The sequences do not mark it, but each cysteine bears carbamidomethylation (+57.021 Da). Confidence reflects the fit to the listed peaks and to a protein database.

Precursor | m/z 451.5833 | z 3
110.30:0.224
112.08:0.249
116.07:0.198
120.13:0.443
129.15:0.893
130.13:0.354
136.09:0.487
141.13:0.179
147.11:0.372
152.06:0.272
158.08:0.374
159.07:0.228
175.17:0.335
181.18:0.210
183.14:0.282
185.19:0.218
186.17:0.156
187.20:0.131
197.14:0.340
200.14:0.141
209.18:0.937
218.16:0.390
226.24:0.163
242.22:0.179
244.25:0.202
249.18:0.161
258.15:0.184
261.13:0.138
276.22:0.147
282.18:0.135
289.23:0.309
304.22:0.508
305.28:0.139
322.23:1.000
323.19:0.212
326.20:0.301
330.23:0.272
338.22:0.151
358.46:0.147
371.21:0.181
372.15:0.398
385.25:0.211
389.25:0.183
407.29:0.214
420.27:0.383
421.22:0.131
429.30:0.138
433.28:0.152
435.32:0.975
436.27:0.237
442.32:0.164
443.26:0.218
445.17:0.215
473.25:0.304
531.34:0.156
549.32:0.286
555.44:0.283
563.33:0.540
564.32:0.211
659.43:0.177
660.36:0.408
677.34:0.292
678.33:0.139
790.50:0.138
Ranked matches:
#1 HALLQIQEMAAK [almost certain]
Elemental formula: C59H101N17O17S
Mass error: -0.1 ppm
Intensity explained: 46%
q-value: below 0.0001
Source protein: PFL-like enzyme TdcE (tdcE, P42632)
Location: 233-244
Observed mass: 1351.728 Da
Stretches of unproven order: H1-A2
Ions assigned:
- y1-H2O, 129.15
- y1, 147.11
- a2, 181.18
- y2-H2O, 200.14
- b2, 209.18
- y2, 218.16
- b5²⁺, 282.18
- y3, 289.23
- b3-H2O, 304.22
- b3, 322.23
- a4, 407.29
- y4, 420.27
- y4 isotope, 421.22
- b4, 435.32
- b4 isotope, 436.27
- y5-H2O, 531.34
- y5, 549.32
- b5, 563.33
- b5 isotope, 564.32
- y6, 677.34
- y6 isotope, 678.33
- y7, 790.50

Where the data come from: Sample source (organism): Escherichia coli. Recorded for this sample: material: cell pellet; medium: Mueller-Hinton II broth; time: overnight culture. The digesting enzyme was trypsin. Spectra from Orbitrap Fusion Lumos, fragmentation method HCD. Expect fragment mass errors of up to 0.5 m/z.